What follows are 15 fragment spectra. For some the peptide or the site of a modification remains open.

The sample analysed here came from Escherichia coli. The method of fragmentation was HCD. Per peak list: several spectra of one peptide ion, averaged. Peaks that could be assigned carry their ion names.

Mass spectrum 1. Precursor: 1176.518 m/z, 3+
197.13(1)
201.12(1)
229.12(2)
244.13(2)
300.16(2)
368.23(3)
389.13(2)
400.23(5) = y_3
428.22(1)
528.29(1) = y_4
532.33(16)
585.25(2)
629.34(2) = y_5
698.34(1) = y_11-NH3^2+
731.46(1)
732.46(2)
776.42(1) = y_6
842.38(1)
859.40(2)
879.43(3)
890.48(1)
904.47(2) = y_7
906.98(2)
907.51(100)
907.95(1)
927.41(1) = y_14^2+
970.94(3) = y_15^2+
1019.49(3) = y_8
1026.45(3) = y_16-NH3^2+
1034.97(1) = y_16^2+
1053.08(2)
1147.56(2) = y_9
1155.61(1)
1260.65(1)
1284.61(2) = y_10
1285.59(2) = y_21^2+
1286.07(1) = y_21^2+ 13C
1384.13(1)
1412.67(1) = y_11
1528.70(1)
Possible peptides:
1. DAATM[Oxidation]QQPVSDADIQSYYDQHQDQFTQPQR (confidence 90%)
Chemical formula: C148H219N43O56S
Calculated monoisotopic mass: 3526.5332 Da

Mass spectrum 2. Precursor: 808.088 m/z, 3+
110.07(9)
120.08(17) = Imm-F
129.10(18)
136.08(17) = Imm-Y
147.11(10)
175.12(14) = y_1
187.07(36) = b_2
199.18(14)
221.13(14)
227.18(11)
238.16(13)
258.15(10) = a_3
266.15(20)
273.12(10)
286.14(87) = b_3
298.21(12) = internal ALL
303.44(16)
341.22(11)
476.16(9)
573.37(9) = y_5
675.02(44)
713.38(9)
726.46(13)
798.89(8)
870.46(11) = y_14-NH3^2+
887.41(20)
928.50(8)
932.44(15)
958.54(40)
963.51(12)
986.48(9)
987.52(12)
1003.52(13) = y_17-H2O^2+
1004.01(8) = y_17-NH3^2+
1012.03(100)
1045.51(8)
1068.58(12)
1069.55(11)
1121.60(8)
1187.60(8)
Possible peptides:
1. DAVIPGLQ[Deamidated]KDYEEDFKTALLR (confidence 60%)

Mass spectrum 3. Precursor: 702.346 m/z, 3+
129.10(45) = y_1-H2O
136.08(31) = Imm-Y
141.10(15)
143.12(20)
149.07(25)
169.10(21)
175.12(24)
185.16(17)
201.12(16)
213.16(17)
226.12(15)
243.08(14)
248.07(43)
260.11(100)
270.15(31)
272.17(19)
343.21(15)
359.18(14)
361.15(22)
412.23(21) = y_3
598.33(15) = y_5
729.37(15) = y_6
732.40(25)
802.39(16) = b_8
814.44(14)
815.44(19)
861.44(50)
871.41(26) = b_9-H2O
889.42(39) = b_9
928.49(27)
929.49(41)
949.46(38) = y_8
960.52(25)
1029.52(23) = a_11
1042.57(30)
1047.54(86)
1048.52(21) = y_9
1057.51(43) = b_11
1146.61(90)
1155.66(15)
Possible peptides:
1. YAGRPAS[Formyl]ASPAVGYMSVHQK (confidence 65%)
2. [Formyl]-YAGRPASASPAVGYMSVHQK (confidence 20%)
The site of the modification is ambiguous.

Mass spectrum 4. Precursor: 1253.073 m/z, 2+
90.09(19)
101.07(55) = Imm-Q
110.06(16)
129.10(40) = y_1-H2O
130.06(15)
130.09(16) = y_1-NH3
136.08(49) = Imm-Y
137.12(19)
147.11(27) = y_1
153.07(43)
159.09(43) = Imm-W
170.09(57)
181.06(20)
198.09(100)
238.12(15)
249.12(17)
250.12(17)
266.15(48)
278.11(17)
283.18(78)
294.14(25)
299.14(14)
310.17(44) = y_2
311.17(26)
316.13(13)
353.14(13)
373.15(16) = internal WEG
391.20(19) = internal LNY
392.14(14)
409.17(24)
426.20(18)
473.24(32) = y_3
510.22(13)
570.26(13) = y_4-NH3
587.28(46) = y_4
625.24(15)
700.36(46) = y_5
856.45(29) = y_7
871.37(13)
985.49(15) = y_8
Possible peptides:
1. MNIDTDT[Carbamidomethyl]QWATWEGVLNYYK (confidence 90%)
Chemical formula: C113H161N27O36S
Calculated monoisotopic mass: 2504.1318 Da

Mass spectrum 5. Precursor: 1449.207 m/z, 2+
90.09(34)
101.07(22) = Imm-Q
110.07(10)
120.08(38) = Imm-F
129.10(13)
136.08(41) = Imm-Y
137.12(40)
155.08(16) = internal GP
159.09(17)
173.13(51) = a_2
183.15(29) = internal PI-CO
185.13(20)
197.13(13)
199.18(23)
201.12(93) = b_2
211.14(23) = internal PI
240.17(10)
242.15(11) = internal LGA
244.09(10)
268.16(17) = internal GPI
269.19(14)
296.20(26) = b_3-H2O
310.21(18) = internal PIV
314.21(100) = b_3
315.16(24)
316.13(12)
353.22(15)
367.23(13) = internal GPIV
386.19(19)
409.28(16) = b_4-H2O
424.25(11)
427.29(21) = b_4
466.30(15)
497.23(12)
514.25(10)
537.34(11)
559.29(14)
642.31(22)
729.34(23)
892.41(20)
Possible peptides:
1. SILILGAGPIVIGQAC[Carboxymethyl]EFDYSGAQAC[Carbamidomethyl]K[Carboxymethyl] (confidence 60%)

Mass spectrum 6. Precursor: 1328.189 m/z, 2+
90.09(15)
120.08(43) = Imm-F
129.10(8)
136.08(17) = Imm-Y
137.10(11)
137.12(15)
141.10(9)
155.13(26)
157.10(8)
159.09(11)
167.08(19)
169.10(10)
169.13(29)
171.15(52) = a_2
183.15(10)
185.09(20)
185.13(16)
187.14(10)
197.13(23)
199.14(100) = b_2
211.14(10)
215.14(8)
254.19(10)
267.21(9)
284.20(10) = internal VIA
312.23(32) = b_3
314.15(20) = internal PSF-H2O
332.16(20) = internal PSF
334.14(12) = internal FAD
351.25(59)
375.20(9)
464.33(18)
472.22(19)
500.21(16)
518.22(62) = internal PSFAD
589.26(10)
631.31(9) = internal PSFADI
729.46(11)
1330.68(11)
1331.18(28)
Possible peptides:
1. VVIAPSFADIF[Deamidated]YGNSFNNQLLPVK[Deamidated] (confidence 60%)

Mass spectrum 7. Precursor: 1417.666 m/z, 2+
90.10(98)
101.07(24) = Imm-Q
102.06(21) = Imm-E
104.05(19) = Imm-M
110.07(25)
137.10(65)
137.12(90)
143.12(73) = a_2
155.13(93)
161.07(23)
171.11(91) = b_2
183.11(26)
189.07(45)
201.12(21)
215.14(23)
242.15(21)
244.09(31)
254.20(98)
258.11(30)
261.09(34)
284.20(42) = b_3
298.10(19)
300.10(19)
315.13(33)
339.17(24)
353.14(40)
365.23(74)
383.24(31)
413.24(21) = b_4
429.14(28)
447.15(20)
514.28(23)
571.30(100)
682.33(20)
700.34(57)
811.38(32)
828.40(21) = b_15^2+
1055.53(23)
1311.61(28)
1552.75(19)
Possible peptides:
1. AVIESENSAERDQLLEN[Deamidated]LQ[Deamidated]EGMEVK[Deamidated] (confidence 15%)
2. AVIESEN[Deamidated]SAERDQLLENLQ[Deamidated]EGMEVK[Deamidated] (confidence 10%)
3. AVIESEN[Deamidated]SAERDQLLEN[Deamidated]LQEGMEVK[Deamidated] (confidence 10%)
4. AVIESEN[Deamidated]SAERDQ[Deamidated]LLENLQEGMEVK[Deamidated] (confidence 5%)
The site of the modification is ambiguous.

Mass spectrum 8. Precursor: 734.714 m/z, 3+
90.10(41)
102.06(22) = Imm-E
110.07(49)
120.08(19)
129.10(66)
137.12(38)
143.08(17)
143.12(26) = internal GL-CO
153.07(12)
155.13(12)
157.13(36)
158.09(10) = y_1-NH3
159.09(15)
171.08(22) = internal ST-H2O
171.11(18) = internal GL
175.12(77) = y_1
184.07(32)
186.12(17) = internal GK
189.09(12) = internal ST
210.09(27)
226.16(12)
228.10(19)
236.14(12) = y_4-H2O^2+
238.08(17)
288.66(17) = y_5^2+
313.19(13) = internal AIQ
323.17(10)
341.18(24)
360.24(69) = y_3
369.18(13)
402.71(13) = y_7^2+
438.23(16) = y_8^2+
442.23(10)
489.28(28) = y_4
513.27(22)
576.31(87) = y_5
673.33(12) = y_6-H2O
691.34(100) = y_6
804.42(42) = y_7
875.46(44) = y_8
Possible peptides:
1. TAIQNTGK[Label:13C(6)15N(2)]M[Oxidation]STGLALDSEGKR (confidence 90%)
Chemical formula: C83[13C]6H156N26[15N]2O34S
Calculated monoisotopic mass: 2201.1201 Da

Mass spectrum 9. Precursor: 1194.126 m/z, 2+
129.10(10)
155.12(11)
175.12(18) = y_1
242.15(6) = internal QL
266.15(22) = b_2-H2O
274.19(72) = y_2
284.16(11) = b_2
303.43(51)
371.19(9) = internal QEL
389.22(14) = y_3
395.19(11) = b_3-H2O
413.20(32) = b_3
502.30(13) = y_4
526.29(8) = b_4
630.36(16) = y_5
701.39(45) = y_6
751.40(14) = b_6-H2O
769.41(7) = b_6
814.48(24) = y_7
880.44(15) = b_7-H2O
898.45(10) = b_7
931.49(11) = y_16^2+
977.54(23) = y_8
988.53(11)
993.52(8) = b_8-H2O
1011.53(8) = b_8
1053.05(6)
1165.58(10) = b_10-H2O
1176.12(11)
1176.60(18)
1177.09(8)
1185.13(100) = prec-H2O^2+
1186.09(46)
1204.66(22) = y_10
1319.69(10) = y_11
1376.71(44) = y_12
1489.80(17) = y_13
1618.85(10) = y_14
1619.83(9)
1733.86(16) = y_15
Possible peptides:
1. [Acetyl]-LQELKDELGDNLYIAQLDVR (confidence 99%)
Chemical formula: C105H171N27O36
Calculated monoisotopic mass: 2386.2380 Da

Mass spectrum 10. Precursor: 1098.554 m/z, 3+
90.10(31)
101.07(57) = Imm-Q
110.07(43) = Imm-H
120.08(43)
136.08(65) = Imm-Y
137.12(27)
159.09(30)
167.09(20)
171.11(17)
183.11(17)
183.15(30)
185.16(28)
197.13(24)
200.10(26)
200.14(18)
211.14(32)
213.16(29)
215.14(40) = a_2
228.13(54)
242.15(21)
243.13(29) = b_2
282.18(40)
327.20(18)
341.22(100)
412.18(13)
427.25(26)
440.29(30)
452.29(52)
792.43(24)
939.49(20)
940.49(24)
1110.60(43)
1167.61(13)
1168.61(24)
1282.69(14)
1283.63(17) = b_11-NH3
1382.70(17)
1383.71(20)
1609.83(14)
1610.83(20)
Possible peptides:
1. ELLTQM[Carbamidomethyl]GHLYGHVADELATPSSAILDIER[Carbamidomethyl] (confidence 30%)
2. ELLTQMGH[Carbamidomethyl]LYGHVADELATPSSAILDIER[Carbamidomethyl] (confidence 10%)
3. ELLTQMGHLYGH[Carbamidomethyl]VADELATPSSAILDIER[Carbamidomethyl] (confidence 10%)
The site of the modification is ambiguous.

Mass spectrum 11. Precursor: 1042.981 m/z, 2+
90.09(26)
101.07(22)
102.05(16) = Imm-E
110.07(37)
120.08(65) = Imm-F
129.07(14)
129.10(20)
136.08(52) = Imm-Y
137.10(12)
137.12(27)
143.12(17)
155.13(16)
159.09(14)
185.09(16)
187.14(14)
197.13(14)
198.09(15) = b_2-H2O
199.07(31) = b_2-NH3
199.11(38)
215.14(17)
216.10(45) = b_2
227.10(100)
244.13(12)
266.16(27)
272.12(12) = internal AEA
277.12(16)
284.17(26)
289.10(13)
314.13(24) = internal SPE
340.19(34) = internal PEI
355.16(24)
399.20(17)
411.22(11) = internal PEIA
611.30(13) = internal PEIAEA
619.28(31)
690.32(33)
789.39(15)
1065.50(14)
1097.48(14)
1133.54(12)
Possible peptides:
1. NTSPEIAEAIF[Deamidated]EVAGYDEK[Deamidated] (confidence 60%)

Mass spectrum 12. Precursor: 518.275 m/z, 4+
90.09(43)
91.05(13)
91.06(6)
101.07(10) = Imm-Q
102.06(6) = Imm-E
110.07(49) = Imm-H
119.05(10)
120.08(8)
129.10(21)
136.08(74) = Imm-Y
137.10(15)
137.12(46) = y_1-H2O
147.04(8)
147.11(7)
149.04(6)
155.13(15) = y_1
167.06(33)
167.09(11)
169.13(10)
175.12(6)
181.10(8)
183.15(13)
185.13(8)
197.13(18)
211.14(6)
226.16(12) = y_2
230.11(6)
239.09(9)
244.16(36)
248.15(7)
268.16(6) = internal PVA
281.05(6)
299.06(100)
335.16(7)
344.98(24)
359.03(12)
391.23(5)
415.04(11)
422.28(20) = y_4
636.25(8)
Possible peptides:
1. YQQHGMAPLTQEQK[Label:13C(6)15N(2)]PVAK[Label:13C(6)15N(2)] (confidence 60%)

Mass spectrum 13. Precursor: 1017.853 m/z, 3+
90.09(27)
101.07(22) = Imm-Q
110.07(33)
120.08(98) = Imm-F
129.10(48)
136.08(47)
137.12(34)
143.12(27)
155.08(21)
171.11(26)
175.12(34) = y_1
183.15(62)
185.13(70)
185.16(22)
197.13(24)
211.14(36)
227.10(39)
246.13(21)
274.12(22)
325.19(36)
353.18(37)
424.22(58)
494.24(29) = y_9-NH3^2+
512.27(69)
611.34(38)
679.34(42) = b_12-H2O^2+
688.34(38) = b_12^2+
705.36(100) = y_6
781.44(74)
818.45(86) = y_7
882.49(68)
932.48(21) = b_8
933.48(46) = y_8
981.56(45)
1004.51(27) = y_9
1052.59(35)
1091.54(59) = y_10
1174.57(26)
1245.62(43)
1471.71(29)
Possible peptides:
1. KFNQLATEIDNTVVLC[Carboxymethyl]ISADLPFAQSR (confidence 90%)
Chemical formula: C134H215N35O44S
Calculated monoisotopic mass: 3050.5383 Da

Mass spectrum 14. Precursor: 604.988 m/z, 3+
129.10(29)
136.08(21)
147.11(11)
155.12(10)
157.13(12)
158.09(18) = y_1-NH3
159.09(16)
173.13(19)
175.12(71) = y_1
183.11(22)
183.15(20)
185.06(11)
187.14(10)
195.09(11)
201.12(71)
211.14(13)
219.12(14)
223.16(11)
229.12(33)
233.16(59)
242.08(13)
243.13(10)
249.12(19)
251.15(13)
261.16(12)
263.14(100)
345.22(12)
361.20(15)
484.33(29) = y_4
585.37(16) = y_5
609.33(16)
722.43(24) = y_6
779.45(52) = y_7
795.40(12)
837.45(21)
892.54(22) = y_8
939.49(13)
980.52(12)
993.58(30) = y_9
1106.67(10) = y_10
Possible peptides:
1. IF[Deamidated]EDNSLTIGHTPLVR (confidence 99%)
Chemical formula: C81H129N21O26
Calculated monoisotopic mass: 1811.9418 Da

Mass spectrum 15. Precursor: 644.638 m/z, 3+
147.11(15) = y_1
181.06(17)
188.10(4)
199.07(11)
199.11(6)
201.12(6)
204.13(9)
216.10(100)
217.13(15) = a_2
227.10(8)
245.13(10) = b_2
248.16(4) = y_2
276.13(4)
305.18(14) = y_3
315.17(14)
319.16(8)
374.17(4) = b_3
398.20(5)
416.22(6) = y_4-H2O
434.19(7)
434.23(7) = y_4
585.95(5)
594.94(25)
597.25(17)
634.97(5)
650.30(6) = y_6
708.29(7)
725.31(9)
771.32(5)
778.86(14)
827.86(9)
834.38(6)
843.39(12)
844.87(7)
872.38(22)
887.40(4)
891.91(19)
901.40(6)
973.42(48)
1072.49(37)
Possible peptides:
1. FPEHCGIGIKPCSEEGTK (confidence 90%)
Chemical formula: C83H130N22O27S2
Calculated monoisotopic mass: 1930.8917 Da